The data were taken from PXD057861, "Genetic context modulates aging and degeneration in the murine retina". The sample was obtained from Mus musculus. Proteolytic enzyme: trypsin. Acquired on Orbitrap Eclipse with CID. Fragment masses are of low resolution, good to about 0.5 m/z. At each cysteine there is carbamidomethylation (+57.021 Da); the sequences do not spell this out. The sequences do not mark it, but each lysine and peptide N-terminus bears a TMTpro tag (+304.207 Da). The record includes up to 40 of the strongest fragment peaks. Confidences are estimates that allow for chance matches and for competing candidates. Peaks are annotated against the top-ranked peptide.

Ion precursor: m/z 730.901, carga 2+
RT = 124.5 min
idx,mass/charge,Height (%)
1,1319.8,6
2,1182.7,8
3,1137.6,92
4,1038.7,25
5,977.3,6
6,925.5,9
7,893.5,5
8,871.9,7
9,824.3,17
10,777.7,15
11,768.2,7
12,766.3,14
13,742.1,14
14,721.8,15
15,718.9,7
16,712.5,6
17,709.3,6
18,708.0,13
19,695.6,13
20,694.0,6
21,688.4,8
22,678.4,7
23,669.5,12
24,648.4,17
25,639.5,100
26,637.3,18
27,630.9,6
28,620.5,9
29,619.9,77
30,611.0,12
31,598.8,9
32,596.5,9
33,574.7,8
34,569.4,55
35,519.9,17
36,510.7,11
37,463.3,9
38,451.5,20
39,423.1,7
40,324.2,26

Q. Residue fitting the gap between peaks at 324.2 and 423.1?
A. The residue mass of valine (V) is 99.1, which matches the gap of 98.9.

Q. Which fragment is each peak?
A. y3+ +TGF at 324.2; y4+ +V at 423.1; y6+ +TL at 637.3; b4+ at 709.3; b5+ +D at 824.3; b6+ +T at 925.5; b7+ +L at 1038.7; b8+ +V at 1137.6; parent-H2O++ at 721.8

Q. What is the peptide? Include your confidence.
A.
1. ALYGDTLVTGF, confident

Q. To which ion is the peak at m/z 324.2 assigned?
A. The signal at m/z 324.2 is annotated y3+: the last 3 residues (TGF), charge 1+.

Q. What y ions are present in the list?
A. y3, y4 and y6.